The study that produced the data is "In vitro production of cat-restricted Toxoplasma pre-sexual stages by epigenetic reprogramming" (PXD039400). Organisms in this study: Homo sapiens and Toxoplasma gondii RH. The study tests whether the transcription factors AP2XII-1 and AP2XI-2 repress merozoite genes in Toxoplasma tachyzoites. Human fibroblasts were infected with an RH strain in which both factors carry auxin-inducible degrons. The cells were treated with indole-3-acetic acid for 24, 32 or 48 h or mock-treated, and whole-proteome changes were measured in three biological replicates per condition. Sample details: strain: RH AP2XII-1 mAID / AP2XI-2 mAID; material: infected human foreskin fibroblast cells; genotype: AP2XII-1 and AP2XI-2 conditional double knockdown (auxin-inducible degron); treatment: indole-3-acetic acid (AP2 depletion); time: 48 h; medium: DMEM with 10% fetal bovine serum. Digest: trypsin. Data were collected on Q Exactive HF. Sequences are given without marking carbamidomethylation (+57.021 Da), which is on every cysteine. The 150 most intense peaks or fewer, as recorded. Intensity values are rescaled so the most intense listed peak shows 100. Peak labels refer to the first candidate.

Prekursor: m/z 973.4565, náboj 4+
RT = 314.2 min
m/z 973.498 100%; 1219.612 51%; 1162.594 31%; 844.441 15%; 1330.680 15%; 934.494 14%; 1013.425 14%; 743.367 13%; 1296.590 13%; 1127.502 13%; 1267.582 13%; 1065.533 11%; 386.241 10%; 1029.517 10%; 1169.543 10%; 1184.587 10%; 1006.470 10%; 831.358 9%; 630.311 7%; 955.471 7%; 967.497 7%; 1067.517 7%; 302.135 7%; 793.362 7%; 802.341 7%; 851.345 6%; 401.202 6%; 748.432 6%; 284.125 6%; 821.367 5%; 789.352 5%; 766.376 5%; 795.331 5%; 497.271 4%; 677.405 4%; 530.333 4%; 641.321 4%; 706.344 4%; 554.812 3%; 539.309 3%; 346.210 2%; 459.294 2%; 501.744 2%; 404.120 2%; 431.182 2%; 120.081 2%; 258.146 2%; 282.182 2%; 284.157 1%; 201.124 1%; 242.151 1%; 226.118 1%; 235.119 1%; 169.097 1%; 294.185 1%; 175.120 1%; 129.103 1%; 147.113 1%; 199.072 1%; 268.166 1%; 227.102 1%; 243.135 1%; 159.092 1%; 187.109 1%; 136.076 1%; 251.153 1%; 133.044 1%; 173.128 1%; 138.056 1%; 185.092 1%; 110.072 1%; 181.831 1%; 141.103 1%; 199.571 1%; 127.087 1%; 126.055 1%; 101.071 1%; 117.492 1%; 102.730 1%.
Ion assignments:
147.113  y(1)
346.210  y(3)
459.294  y(4)
530.333  y(5)
677.405  y(6)
748.432  y(7)
934.494  y(9)
1065.533  y(10)
1162.594  y(11)
1219.612  y(12)
302.135  b(3)
401.202  b(4)
129.103  y(1)-H2O
258.146  y(2)-NH3
284.125  b(3)-H2O
282.182  internal-PAI
101.071  imm. Q
120.081  imm. F
133.044  imm. C(cam)
159.092  imm. W
First choice: DSVVFPAITGVSQQFCTDSWCSAQGPMGEAFAIAQK
ID confidence: 0.90
PTMs: only the fixed ones | Theoretical neutral mass: 3889.7750 Da | Error: +5.6 ppm | Bond coverage: 12 of 35 | Measured neutral mass: 3889.797 Da